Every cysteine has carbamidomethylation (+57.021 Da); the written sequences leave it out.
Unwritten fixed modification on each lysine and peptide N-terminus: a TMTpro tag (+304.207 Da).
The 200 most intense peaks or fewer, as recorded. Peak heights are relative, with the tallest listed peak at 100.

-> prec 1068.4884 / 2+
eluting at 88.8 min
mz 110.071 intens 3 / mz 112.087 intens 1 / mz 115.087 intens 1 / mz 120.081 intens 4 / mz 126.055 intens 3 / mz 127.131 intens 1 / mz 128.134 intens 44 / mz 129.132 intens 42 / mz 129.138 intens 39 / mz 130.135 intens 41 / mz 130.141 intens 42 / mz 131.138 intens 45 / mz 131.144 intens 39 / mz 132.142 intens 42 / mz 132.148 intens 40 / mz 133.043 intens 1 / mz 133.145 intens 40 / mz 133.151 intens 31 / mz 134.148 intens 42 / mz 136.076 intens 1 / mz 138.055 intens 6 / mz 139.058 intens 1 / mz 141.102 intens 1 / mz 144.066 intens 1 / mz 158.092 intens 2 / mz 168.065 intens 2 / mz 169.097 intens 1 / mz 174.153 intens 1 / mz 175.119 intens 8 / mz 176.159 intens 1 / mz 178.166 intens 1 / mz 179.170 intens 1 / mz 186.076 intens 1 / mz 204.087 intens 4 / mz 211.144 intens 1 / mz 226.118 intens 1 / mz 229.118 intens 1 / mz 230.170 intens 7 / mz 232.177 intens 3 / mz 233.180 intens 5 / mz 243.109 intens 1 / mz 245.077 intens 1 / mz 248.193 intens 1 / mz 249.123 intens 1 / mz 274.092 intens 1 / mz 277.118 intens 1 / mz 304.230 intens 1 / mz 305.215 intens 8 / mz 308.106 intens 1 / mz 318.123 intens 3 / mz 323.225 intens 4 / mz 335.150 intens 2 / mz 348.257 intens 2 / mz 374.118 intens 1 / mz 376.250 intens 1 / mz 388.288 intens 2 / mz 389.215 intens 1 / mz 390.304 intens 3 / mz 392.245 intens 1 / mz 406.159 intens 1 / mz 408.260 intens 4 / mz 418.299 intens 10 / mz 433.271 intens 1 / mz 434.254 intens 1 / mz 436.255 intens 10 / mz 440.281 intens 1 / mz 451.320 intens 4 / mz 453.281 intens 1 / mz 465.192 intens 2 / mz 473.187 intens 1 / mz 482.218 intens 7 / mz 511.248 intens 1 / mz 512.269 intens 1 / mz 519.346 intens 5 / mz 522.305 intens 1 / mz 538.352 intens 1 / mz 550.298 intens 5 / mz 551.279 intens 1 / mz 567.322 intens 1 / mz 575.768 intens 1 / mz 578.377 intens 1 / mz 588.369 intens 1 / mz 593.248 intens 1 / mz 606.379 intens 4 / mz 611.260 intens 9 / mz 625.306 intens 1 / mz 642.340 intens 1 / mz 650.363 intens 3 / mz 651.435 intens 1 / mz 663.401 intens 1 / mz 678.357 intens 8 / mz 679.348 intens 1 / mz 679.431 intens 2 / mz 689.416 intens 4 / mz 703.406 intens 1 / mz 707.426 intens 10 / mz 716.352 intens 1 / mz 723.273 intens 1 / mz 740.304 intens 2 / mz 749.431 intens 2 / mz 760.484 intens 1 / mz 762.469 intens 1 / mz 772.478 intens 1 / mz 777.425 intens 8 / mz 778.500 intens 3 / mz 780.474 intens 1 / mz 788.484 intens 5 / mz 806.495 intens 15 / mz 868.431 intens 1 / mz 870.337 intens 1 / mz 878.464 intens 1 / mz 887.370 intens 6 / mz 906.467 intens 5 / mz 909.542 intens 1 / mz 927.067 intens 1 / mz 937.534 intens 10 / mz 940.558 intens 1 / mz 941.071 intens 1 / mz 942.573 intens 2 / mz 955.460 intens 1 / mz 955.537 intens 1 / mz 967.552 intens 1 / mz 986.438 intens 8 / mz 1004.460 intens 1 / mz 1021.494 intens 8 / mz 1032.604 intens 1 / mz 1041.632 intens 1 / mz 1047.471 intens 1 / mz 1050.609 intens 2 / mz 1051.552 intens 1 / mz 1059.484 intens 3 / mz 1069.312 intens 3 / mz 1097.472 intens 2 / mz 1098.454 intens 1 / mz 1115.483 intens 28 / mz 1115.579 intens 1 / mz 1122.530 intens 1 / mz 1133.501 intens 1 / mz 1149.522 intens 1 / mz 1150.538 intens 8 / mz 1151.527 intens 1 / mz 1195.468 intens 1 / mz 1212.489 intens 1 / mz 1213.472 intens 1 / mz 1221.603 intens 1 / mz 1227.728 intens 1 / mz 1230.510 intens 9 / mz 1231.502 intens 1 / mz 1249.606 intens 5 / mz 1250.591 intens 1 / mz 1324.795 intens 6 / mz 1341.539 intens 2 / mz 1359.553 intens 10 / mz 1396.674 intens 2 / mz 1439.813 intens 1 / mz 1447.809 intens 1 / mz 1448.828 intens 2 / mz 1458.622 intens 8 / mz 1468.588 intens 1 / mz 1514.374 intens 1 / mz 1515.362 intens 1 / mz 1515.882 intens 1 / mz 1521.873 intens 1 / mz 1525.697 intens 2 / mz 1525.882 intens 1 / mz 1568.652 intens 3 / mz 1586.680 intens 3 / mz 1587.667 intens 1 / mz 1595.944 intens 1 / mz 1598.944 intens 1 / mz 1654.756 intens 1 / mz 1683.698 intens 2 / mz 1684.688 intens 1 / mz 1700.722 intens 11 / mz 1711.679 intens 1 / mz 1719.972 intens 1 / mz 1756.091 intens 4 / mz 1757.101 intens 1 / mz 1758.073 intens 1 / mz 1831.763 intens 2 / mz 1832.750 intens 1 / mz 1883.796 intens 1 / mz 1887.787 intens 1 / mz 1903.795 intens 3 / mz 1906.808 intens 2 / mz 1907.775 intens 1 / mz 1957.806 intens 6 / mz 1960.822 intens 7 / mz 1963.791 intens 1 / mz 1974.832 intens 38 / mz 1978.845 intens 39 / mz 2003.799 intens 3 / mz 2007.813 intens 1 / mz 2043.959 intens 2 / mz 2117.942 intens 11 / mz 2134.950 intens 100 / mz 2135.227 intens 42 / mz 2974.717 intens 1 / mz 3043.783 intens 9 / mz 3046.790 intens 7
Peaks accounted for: 112.087 = imm(R-NH3) | 120.081 = imm(F) | 127.131 = reporter ion | 128.134 = reporter ion | 129.132 = reporter ion | 129.138 = reporter ion | 130.135 = reporter ion | 130.141 = reporter ion | 131.138 = reporter ion | 131.144 = reporter ion | 132.142 = reporter ion | 132.148 = reporter ion | 133.043 = imm(C(cam)) | 133.145 = reporter ion | 133.151 = reporter ion | 134.148 = reporter ion | 158.092 = y1-NH3 | 175.119 = y1 | 305.215 = tag ion | 318.123 = y2-NH3 | 335.150 = y2 | 374.118 = internal EDE | 406.159 = internal FEE | 408.260 = a1 | 436.255 = b1 | 465.192 = y3-NH3 | 473.187 = internal VEDE | 482.218 = y3 | 522.305 = a2 | 550.298 = b2 | 593.248 = y4-H2O | 611.260 = y4 | 650.363 = a3 | 678.357 = b3 | 723.273 = y5-NH3 | 740.304 = y5 | 749.431 = a4 | 777.425 = b4 | 870.337 = y6-NH3 | 887.370 = y6 | 906.467 = b5 | 986.438 = y7 | 1004.460 = b6-NH3 | 1021.494 = b6 | 1059.484 = p-H2O++ | 1097.472 = y8-H2O | 1098.454 = y8-NH3 | 1115.483 = y8 | 1133.501 = b7-NH3 | 1150.538 = b7 | 1212.489 = y9-H2O | 1221.603 = a8 | 1230.510 = y9 | 1249.606 = b8 | 1341.539 = y10-H2O | 1359.553 = y10 | 1396.674 = b9 | 1458.622 = y11 | 1586.680 = y12 | 1654.756 = b11 | 1683.698 = y13-NH3 | 1684.688 = y13-NH3 isotope | 1700.722 = y13
Proposed sequence: MNQVEDEVFEEFCR (99%)
Calculated mass: 2134.9624 Da
Mass error: -0.1 ppm
Share of listed intensity explained: 59%
Backbone bonds with an ion: 13 of 13
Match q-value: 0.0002
Precursor neutral mass: 2134.962 Da
Order taken from the database: none

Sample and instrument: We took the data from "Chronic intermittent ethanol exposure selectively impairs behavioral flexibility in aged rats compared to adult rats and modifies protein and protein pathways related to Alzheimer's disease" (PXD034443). Source organism: Rattus norvegicus. The sample: material: hippocampus; time: aged (70 weeks old at start); tmt mix: ethanol gavage and water gavage rats; fraction: 9. For digestion, trypsin was used. MS instrument: Q Exactive HF.